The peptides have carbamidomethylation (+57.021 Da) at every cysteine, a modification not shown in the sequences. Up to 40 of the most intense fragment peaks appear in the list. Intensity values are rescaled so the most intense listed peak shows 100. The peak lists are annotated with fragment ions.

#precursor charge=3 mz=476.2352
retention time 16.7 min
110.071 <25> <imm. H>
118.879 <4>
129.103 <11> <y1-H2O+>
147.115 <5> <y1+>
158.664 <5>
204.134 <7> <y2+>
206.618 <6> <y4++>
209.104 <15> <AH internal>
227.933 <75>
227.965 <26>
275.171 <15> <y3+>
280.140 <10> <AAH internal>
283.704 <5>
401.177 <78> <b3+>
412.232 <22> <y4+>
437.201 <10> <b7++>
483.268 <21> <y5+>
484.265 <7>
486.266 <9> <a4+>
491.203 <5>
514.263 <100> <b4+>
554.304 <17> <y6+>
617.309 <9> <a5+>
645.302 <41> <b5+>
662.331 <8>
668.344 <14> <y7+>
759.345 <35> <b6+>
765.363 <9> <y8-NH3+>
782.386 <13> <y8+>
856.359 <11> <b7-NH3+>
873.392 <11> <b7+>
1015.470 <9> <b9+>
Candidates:
1. REDLMNNAAHAGK: 0.99
Modifications: none
Molecular formula: C57H95N21O20S
Error: +3.8 ppm
Backbone bonds with an ion: 10 of 12
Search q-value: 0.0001

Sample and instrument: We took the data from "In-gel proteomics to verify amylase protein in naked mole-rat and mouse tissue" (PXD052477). Species in the dataset: Mus musculus and Heterocephalus glaber. Experimental condition: extract: in-gel tryptic digest. Proteins were subjected to digestion with trypsin. Instrument = Orbitrap Exploris 480; fragmentation = HCD.